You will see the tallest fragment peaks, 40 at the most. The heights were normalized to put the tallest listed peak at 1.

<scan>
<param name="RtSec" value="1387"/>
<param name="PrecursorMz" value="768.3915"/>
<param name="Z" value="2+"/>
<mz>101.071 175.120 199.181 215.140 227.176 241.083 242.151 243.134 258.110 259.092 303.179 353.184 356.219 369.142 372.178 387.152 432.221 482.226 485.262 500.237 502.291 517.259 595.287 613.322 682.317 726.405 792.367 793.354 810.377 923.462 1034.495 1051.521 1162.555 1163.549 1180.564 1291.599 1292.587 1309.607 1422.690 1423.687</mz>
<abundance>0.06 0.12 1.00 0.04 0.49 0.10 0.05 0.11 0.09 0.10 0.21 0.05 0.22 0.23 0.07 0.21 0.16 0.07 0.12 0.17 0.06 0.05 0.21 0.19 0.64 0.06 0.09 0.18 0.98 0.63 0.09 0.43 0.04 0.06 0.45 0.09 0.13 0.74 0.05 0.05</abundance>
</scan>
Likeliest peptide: IIEEQIQSYEQR - confident
Modified residues: none; Calculated mass: 1534.7627 Da; Precursor mass error: +3.7 ppm; Share of listed intensity explained: 97%; Backbone bonds with an ion: 11 of 11; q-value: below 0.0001; Measured neutral mass: 1534.768 Da
What each peak is: 175.12: y1, 303.18: y2, 432.22: y3, 595.29: y4, 682.32: y5, 810.38: y6, 923.46: y7, 1051.52: y8, 1180.56: y9, 1309.61: y10, 1422.69: y11, 227.18: b2, 356.22: b3, 485.26: b4, 613.32: b5, 726.41: b6, 792.37: y6-H2O, 793.35: y6-NH3, 1034.50: y8-NH3, 517.26: y8-H2O(2+), 1162.56: y9-H2O, 1291.60: y10-H2O, 1292.59: y10-NH3, 199.18: a2, 215.14: internal-IE-CO, 241.08: internal-EE-H2O, 242.15: internal-QI, 243.13: internal-IE, 258.11: internal-EQ, 259.09: internal-EE, 369.14: internal-EEQ-H2O, 372.18: internal-IEE, 387.15: internal-EEQ, 500.24: internal-IEEQ, 101.07: immonium Q, 1423.69: y11 isotope

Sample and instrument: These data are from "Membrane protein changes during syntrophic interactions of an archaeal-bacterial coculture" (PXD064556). Organisms in this study: Nitratidesulfovibrio vulgaris str. Hildenborough and Methanococcus maripaludis S2. Recorded for this sample: material: whole cells; medium: CCMA medium, anaerobic, 37 °C; time: stationary phase. Enzyme used for proteolysis: trypsin. Which instrument and fragmentation? Orbitrap Exploris 480 and HCD.